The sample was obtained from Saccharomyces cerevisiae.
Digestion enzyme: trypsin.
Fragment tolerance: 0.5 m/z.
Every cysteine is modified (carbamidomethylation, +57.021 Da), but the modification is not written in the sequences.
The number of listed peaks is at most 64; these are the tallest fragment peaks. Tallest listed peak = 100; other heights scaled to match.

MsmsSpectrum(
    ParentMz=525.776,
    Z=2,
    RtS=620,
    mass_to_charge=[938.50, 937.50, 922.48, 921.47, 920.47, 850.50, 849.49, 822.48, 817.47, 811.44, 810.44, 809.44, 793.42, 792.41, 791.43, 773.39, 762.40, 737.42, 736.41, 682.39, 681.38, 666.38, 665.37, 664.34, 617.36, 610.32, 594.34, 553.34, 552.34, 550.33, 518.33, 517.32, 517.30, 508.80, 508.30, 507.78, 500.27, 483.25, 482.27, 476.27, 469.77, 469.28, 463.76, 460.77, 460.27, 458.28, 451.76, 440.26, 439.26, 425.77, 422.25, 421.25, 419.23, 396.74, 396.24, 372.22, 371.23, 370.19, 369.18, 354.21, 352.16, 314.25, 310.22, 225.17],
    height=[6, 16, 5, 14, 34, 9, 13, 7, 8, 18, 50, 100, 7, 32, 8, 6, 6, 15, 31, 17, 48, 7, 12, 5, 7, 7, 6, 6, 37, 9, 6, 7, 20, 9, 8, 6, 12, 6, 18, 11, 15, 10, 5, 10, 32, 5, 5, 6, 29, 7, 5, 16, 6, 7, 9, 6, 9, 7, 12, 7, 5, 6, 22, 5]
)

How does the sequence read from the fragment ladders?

Precursor m/z = 525.776, charge = 2+, neutral mass = 1049.537 Da.

The y series goes from the C-terminus, and its starting value is water plus a proton (19.018):
y2 310.22: +291.20 = a gap that could be C(+57.02) + M, or K/Q + Y
y3 439.26: +129.04 = E
y4 552.34: +113.08 = L/I
y5 681.38: +129.04 = E
y6 809.44: +128.06 = K/Q
y7 937.50: +128.06 = K/Q
Delta mass, final y ion to intact peptide (MH+): 113.04 = L/I

Together the steps give L(K/Q)(K/Q)ELE<gap 291.20>, with each open stretch written as its mass. L stands for leucine or isoleucine, which have the same mass.

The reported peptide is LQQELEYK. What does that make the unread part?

Gap 291.20 -> YK (291.158)
The whole peptide comes to 1049.539 Da, against 1049.537 measured.

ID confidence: firm, 99%
Assigned peaks:
225.17	b2-NH3
310.22	y2
352.16	b3-H2O
396.24	y6-H2O++
421.25	y3-H2O
439.26	y3
440.26	y3 M+1
460.27	y7-H2O++
469.28	y7++
482.27	b4-NH3
483.25	b4-NH3 M+1
552.34	y4
553.34	y4 M+1
594.34	b5-H2O
664.34	y5-NH3
681.38	y5
682.39	y5 M+1
791.43	y6-H2O
792.41	y6-NH3
793.42	y6-NH3 M+1
809.44	y6
810.44	y6 M+1
920.47	y7-NH3
921.47	y7-NH3 M+1
937.50	y7
938.50	y7 M+1